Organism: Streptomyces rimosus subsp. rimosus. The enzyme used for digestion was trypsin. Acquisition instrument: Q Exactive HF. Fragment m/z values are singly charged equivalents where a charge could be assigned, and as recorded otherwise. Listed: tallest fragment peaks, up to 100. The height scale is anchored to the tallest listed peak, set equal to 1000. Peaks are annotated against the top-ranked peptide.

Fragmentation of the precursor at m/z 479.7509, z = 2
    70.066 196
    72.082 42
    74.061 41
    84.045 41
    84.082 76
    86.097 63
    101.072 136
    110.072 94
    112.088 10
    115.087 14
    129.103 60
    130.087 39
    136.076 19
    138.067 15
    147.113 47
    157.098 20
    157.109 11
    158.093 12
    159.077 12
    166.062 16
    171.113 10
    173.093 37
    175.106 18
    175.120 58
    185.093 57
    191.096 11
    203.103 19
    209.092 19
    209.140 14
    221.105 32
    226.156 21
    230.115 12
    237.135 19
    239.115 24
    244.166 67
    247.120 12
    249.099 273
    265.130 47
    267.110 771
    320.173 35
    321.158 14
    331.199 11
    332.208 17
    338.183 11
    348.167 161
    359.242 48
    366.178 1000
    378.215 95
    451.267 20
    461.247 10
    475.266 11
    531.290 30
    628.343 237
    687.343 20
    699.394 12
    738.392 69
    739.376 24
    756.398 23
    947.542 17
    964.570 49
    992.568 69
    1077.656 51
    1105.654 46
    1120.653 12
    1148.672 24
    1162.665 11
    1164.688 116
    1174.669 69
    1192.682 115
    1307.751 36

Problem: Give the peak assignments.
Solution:
175.12,y1
359.24,y3
531.29,y5
628.34,y6
756.40,y7
203.10,b2
157.11,y1-H2O
158.09,y1-NH3
738.39,y7-H2O
739.38,y7-NH3
185.09,b2-H2O
74.06,a1
175.11,a2
70.07,immonium P
84.05,immonium Q-NH3
86.10,immonium L/I
101.07,immonium Q
112.09,immonium R-NH3

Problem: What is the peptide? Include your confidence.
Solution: TTQPGDALR
Estimated confidence: 0.99
Other possibilities: -

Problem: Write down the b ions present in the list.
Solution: b2.